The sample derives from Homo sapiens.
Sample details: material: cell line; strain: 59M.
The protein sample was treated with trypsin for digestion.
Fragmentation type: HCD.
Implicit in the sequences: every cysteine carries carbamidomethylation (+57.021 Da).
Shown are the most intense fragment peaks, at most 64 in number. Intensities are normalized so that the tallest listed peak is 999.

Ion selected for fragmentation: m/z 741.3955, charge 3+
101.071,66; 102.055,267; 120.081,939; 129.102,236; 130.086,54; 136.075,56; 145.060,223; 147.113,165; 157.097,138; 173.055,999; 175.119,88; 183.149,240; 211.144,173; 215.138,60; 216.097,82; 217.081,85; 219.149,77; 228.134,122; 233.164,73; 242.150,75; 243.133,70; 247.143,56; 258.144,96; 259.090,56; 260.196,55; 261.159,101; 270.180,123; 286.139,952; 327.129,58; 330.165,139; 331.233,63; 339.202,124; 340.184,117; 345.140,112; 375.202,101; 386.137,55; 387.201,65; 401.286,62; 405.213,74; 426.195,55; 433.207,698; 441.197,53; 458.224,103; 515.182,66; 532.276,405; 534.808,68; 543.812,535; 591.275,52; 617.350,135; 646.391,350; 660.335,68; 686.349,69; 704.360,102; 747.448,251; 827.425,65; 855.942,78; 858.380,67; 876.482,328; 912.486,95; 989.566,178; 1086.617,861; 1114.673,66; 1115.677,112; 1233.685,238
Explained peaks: 147.113 = y1, 260.196 = y2, 331.233 = y3, 646.391 = y6, 876.482 = y8, 989.566 = y9, 1086.617 = y10, 543.812 = y10 2+, 1233.685 = y11, 617.350 = y11 2+, 173.055 = b1, 286.139 = b2, 433.207 = b3, 532.276 = b4, 660.335 = b5, 129.102 = y1-H2O, 130.086 = y1-NH3, 534.808 = y10-H2O 2+, 145.060 = a1, 258.144 = a2, 405.213 = a3, 183.149 = internal PL-CO, 211.144 = internal PL, 215.138 = internal EI-CO, 216.097 = internal QS, 217.081 = internal SE, 219.149 = internal FV-CO, 228.134 = internal VQ, 233.164 = internal LF-CO, 243.133 = internal EI, 247.143 = internal FV, 261.159 = internal LF, 327.129 = internal QSE-H2O, 330.165 = internal SEI, 340.184 = internal PLE, 345.140 = internal QSE, 375.202 = internal FVQ, 387.201 = internal PAFA, 458.224 = internal QSEI, 101.071 = imm. Q, 102.055 = imm. E, 120.081 = imm. F
Likeliest peptide: [Carbamyl]-ELFVQSEIFPLETPAFAIK (prob. 99%)
Calculated monoisotopic mass: 2221.1671 Da | Precursor mass error: -1.1 ppm | Bond coverage: 13 of 18 | Observed mass: 2221.165 Da